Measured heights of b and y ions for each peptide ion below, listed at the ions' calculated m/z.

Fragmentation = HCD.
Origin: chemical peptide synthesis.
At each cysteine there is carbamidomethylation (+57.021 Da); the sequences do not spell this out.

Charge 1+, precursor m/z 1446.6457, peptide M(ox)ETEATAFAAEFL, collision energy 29
132.102/3 "y1"
277.085/52 "b2"
279.170/12 "y2"
378.133/34 "b3"
408.213/3 "y3"
479.250/5 "y4"
507.176/45 "b4"
578.213/71 "b5"
679.260/53 "b6"
697.356/6 "y6"
750.297/100 "b7"
897.366/78 "b8"
968.403/78 "b9"
1039.440/43 "b10"
1168.483/36 "b11"
1315.551/9 "b12"

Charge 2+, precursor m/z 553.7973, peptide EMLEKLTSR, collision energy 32
175.119/11 "y1"
261.090/54 "b2"
262.151/14 "y2"
302.692/14 "y5^2"
363.199/44 "y3"
367.214/8 "y6^2"
374.174/13 "b3"
423.756/56 "y7^2"
476.283/91 "y4"
489.276/39 "y8^2"
503.217/3 "b4"
604.378/95 "y5"
733.420/100 "y6"
744.396/4 "b6"
846.504/82 "y7"
977.545/4 "y8"

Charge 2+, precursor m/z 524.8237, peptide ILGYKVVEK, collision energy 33
147.113/42 "y1"
227.175/18 "b2"
276.155/24 "y2"
284.197/8 "b3"
375.224/14 "y3"
383.229/3 "y6^2"
411.740/24 "y7^2"
447.260/1 "b4"
468.282/53 "y8^2"
474.292/18 "y4"
602.387/13 "y5"
674.424/4 "b6"
765.451/10 "y6"
822.472/100 "y7"
935.556/33 "y8"

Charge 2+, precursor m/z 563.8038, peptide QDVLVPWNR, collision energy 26
175.119/1 "y1"
244.093/12 "b2"
286.651/4 "y4^2"
336.185/1 "y5^2"
343.161/18 "b3"
456.245/12 "b4"
475.241/1 "y3"
572.294/100 "y4"
671.362/22 "y5"
784.446/23 "y6"
883.515/14 "y7"
998.542/3 "y8"

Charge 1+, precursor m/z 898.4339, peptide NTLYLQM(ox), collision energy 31
166.053/26 "y1"
216.098/55 "b2"
294.112/72 "y2"
329.182/100 "b3"
407.196/43 "y3"
492.245/52 "b4"
570.259/15 "y4"
605.329/9 "b5"

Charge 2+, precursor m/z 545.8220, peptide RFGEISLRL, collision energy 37
132.102/30 "y1"
480.275/60 "b8^2"
488.319/40 "y4"
490.241/90 "b4"
601.403/40 "y5"
603.325/50 "b5"
690.357/100 "b6"
787.467/60 "y7"
803.441/60 "b7"
934.536/70 "y8"

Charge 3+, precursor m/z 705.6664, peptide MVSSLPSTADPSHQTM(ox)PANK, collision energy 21
231.116/18 "b2"
318.148/4 "b3"
405.180/2 "b4"
429.246/2 "y4"
518.264/11 "b5"
563.769/3 "y10^2"
750.841/2 "y14^2"
799.367/100 "y15^2"
855.909/5 "y16^2"
899.425/7 "y17^2"
942.941/58 "y18^2"
992.476/4 "y19^2"
1126.531/2 "y10"

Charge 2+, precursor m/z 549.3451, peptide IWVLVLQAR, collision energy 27
175.119/2 "y1"
300.171/68 "b2"
374.215/6 "y3"
399.239/23 "b3"
399.763/1 "y7^2"
487.299/23 "y4"
492.803/4 "y8^2"
512.323/6 "b4"
586.367/30 "y5"
611.392/3 "b5"
699.451/64 "y6"
798.520/100 "y7"
984.599/10 "y8"

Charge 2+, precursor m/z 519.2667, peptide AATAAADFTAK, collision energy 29
143.081/24 "b2"
147.113/4 "y1"
218.150/6 "y2"
244.129/23 "b3"
315.166/7 "b4"
319.198/7 "y3"
362.187/2 "y7^2"
386.203/4 "b5"
397.706/3 "y8^2"
448.230/6 "y9^2"
466.266/13 "y4"
581.293/14 "y5"
652.330/47 "y6"
723.367/100 "y7"
794.404/45 "y8"
895.452/26 "y9"
966.489/2 "y10"

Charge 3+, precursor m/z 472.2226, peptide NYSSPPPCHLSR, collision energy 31
175.119/7 "y1"
256.651/3 "y4^2"
262.151/5 "y2"
278.114/14 "b2"
336.666/2 "y5^2"
365.146/2 "b3"
375.235/8 "y3"
385.192/25 "y6^2"
433.719/100 "y7^2"
482.245/88 "y8^2"
512.294/10 "y4"
525.761/3 "y9^2"
672.325/6 "y5"
769.377/47 "y6"
866.430/60 "y7"
963.483/12 "y8"

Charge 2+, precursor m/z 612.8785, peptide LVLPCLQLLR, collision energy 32
175.119/5 "y1"
213.160/72 "b2"
288.203/2 "y2"
326.244/6 "b3"
401.287/3 "y3"
401.734/2 "y6^2"
450.260/92 "y7^2"
506.802/26 "y8^2"
529.346/6 "y4"
642.430/11 "y5"
802.460/15 "y6"
899.513/100 "y7"
1012.597/21 "y8"
1111.666/1 "y9"

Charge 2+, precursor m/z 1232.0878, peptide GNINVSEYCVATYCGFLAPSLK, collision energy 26
172.072/11 "b2"
260.197/4 "y2"
285.156/9 "b3"
399.199/12 "b4"
444.282/100 "y4"
498.267/27 "b5"
515.319/36 "y5"
628.403/10 "y6"
714.342/8 "b7"
775.471/5 "y7"
832.493/15 "y8"
877.405/11 "b8"
992.523/25 "y9"
1037.436/7 "b9"
1136.504/8 "b10"
1155.587/27 "y10"
1207.541/4 "b11"
1256.634/35 "y11"
1308.589/4 "b12"
1327.672/61 "y12"
1426.740/19 "y13"
1586.771/30 "y14"
1749.834/29 "y15"
1878.876/12 "y16"
1965.908/26 "y17"

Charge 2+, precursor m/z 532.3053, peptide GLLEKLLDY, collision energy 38
171.113/64 "b2"
182.081/100 "y1"
284.197/29 "b3"
297.108/68 "y2"
410.192/6 "y3"
413.239/14 "b4"
447.253/2 "y7^2"
523.276/4 "y4"
541.334/6 "b5"
651.371/41 "y5"
654.419/26 "b6"
767.503/8 "b7"
780.414/32 "y6"
882.529/6 "b8"
893.498/16 "y7"